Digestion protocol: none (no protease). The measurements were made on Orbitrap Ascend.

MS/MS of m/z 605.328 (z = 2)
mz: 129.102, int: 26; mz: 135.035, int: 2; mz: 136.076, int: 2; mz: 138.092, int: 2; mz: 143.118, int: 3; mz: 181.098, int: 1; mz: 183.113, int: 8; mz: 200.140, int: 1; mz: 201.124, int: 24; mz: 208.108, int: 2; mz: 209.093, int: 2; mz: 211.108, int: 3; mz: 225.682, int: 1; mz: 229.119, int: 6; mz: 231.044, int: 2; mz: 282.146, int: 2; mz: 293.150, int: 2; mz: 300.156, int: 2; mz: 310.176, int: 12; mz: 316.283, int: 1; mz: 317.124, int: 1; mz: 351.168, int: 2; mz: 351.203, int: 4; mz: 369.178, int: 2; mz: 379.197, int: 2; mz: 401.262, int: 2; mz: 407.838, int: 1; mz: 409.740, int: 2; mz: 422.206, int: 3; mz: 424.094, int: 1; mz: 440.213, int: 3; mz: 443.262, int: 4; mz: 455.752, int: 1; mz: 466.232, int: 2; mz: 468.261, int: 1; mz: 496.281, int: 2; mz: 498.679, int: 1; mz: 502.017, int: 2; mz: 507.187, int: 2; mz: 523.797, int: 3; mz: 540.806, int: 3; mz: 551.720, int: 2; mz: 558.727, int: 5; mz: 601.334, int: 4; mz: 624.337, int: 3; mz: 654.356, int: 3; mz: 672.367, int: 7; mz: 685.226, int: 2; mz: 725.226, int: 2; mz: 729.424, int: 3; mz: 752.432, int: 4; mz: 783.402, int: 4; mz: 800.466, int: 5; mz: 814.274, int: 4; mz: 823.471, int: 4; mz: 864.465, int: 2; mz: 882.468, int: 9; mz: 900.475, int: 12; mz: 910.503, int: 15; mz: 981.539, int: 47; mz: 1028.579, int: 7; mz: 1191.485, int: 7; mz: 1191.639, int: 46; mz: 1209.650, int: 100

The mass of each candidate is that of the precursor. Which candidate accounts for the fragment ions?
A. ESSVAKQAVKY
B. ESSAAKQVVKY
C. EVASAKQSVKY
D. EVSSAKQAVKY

EVASAKQSVKY, option C. Matches among the b and y ions: 4 for A, 4 for B, 13 for C and 6 for D.

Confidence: 99%
Fragment assignments: [(136.076, "immonium Y"), (201.124, "a2"), (211.108, "b2-H2O"), (229.119, "b2"), (282.146, "b3-H2O"), (293.150, "y2-NH3"), (300.156, "b3"), (310.176, "y2"), (369.178, "b4-H2O"), (440.213, "b5-H2O"), (443.262, "int. KQSV"), (455.752, "y8++"), (496.281, "y4"), (540.806, "y10++"), (624.337, "y5"), (752.432, "y6"), (783.402, "b8-H2O"), (823.471, "y7"), (882.468, "b9-H2O"), (900.475, "b9"), (910.503, "y8"), (981.539, "y9"), (1028.579, "b10"), (1209.650, "p")]